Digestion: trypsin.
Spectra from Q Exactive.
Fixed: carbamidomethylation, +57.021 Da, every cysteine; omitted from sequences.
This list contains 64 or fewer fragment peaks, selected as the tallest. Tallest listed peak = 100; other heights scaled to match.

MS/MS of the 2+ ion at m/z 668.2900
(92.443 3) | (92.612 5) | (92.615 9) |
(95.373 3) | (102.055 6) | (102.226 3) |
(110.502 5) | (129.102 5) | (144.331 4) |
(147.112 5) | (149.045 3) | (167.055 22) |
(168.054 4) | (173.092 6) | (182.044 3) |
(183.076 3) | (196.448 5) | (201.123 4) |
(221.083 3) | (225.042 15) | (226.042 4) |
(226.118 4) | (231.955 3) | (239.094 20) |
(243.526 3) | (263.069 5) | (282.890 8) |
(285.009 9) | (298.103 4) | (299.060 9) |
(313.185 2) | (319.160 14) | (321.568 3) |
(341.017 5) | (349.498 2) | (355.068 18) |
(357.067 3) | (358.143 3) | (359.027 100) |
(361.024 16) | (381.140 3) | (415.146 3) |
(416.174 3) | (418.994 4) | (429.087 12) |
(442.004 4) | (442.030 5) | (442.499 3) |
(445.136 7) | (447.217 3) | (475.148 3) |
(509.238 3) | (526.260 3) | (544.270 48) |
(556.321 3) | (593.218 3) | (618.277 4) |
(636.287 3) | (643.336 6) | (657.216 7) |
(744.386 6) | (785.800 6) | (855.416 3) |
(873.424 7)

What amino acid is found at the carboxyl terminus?
Lysine, written K.

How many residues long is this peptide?
12 residues.

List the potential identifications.
EADM[+15.9949]ETVPQGDK
Est. probability: 99%
Alternative assignments: none

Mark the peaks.
102.055 [a(1)+], 129.102 [y(1)-H2O+], 147.112 [y(1)+], 173.092 [a(2)+], 183.076 [b(2)-H2O+], 298.103 [b(3)-H2O+], 319.160 [y(3)+], 445.136 [b(4)-H2O+], 447.217 [y(4)+], 526.260 [y(5)-H2O+], 544.270 [y(5)+], 636.287 [precursor-CH4SO++], 643.336 [y(6)+], 744.386 [y(7)+], 855.416 [y(8)-H2O+], 873.424 [y(8)+]

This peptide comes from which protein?
Rho-associated protein kinase (ROCK1, A0A671XTD3), residues 1220 to 1231.

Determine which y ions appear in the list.
y1, y3, y4, y5, y6, y7 and y8.